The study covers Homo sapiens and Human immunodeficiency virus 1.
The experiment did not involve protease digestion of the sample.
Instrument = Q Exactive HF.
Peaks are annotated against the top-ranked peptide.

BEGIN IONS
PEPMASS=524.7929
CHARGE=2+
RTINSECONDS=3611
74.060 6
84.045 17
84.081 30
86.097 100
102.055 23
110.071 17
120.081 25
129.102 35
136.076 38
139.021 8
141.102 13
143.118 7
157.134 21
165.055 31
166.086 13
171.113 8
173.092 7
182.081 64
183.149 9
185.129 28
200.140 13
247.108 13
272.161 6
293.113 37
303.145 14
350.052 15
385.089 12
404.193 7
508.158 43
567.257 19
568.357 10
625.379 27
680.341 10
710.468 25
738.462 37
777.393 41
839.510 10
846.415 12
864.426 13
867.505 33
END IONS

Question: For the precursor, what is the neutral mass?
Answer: That works out to 1047.571 Da: (m/z − 1.00728) × 2.

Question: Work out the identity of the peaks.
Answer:
m/z 182.08: y1
m/z 568.36: b5
m/z 625.38: b6
m/z 738.46: b7
m/z 867.51: b8
m/z 293.11: y2-H2O
m/z 200.14: a2
m/z 710.47: a7
m/z 839.51: a8
m/z 84.05: immonium E-H2O
m/z 86.10: immonium L/I
m/z 102.06: immonium E
m/z 136.08: immonium Y

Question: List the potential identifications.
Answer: {"NIRLAGLEY": 0.99}

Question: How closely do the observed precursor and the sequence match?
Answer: The theoretical m/z is 524.7929, which gives an error of 0.0 ppm.

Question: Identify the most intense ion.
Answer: Ion immonium L/I is the peak at m/z 86.097: the immonium ion of leucine or isoleucine.